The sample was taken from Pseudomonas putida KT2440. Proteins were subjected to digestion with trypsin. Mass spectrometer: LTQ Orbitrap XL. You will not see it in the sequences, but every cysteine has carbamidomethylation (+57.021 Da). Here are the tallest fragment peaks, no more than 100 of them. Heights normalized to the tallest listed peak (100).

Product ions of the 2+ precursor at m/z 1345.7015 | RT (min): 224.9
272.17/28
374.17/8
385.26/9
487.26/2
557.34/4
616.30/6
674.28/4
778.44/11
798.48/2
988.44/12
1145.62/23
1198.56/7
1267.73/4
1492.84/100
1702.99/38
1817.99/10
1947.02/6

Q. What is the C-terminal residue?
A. Arginine (R).

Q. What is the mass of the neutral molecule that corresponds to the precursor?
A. Taking the proton mass 1.00728 off the m/z and then multiplying by 2 gives 2689.388 Da.

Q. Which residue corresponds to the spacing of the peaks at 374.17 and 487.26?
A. The difference is 113.09, which corresponds to leucine or isoleucine (L/I), residue mass 113.08.

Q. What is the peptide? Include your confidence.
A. MIELEQEDPIPQGDLALQITALPR
Confidence in the match: very strong

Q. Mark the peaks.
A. y2+ at 272.17, b3+ at 374.17, y3+ at 385.26, b4+ at 487.26, y5+ at 557.34, b5+ at 616.30, y7+ at 798.48, b8+ at 988.44, b10+ at 1198.56, y12+ at 1267.73, y14+ at 1492.84, y16+ at 1702.99, y17+ at 1817.99, y18+ at 1947.02

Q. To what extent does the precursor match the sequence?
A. The calculated m/z comes out at 1345.7071, for an error of -4.2 ppm.